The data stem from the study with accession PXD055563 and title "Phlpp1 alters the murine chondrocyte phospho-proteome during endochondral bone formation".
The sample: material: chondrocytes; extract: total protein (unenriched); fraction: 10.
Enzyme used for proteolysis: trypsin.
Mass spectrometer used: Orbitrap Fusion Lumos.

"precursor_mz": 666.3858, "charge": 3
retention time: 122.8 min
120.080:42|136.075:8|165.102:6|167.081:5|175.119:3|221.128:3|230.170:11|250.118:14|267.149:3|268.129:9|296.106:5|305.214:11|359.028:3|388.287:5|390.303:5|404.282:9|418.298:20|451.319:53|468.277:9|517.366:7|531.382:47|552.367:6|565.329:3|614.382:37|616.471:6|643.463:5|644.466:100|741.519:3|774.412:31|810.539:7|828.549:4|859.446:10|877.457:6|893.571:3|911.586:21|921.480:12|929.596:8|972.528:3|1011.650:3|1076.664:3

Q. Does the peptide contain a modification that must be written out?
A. Yes, as follows: a TMTpro tag on the N-terminus, carbamidomethylation on C9 and a TMTpro tag on K11.

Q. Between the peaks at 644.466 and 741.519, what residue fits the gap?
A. The gap equals 97.053 and corresponds to proline (P), which has a residue mass of 97.053.

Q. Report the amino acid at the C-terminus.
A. K (lysine).

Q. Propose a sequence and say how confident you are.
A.
* (tmtpro)-LLLPSTFFC(cam)YK(tmtpro), 0.99

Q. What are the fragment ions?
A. 120.080 = Imm-F; 136.075 = Imm-Y; 305.214 = whole tag; 390.303 = a1; 418.298 = b1; 451.319 = y1; 531.382 = b2; 614.382 = y2; 616.471 = a3; 644.466 = b3; 741.519 = b4; 774.412 = y3; 810.539 = b5-H2O; 828.549 = b5; 911.586 = b6-H2O; 921.480 = y4; 929.596 = b6; 1076.664 = b7

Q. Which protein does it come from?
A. E3 SUMO-protein ligase RanBP2 (Ranbp2, Q9ERU9), residues 2488 to 2498.

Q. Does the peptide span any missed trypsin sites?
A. No missed cleavages.

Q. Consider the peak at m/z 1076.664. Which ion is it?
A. That's b7 at m/z 1076.664, in other words the first 7 residues (LLLPSTF), charge 1+.

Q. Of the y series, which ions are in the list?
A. y1, y2, y3 and y4.